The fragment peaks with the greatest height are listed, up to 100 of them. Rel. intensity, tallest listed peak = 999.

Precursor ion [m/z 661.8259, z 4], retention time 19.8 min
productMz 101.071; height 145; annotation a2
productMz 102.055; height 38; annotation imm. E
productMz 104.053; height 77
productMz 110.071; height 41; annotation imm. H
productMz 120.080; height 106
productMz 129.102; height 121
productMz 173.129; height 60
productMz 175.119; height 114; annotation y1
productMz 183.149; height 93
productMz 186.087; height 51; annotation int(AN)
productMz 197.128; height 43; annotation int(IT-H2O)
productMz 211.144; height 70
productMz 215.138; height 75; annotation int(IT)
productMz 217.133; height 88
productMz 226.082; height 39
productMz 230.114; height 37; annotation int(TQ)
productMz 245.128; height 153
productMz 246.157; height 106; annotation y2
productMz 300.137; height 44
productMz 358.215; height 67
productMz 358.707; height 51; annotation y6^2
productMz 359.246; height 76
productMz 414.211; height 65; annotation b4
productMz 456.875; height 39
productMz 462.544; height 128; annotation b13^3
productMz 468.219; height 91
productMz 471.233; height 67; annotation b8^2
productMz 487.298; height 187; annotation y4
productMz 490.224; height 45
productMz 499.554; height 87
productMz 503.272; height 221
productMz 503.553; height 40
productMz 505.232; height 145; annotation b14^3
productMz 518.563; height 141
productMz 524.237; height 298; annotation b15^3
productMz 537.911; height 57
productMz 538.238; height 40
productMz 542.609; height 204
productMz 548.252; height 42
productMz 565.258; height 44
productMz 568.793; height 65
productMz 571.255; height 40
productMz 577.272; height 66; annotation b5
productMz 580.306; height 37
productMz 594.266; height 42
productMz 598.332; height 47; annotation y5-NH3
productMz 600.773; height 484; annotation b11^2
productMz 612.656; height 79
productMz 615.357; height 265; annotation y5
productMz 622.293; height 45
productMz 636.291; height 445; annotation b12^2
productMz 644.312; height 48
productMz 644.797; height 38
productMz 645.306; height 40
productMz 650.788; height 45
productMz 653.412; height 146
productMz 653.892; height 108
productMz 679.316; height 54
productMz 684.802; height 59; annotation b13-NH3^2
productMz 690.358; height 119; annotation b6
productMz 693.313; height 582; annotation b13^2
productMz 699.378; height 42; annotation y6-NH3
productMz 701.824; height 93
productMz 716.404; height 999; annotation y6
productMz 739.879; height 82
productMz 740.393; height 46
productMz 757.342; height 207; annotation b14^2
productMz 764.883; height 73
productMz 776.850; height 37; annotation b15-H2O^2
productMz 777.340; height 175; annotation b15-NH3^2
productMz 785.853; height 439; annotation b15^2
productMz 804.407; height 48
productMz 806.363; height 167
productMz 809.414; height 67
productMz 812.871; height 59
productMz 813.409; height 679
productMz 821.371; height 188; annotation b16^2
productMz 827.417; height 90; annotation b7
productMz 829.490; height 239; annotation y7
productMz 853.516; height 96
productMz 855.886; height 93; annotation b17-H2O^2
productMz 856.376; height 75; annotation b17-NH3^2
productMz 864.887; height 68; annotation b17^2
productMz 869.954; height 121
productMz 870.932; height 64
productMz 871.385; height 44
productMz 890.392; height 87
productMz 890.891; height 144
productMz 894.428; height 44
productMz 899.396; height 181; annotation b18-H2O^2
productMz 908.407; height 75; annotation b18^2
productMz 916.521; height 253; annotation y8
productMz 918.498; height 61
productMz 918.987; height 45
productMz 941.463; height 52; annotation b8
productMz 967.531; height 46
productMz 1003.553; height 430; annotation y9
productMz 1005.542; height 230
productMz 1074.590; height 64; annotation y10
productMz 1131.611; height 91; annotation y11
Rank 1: AGREYIHNSGDANQGASSITQQLAR
Confidence in the match: 0.99
Calculated mass: 2643.2750 Da; Precursor mass error: -0.2 ppm; Share of listed intensity explained: 59%; Bond coverage: 18 of 24; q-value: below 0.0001; Protein match: Glycosyl transferase family 51 (Amuc_2122, B2UPQ3); Residues: 125-149; Precursor neutral mass: 2643.274 Da

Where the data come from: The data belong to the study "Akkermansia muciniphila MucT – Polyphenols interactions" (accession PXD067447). This sample is of Akkermansia muciniphila ATCC BAA-835 origin. Conditions of this sample: strain: MucT (ATCC BAA-835); material: cells; medium: basal medium; treatment: vehicle control; time: 12 h. The protein sample was treated with trypsin for digestion. MS/MS on Orbitrap Exploris 480, fragmentation by HCD.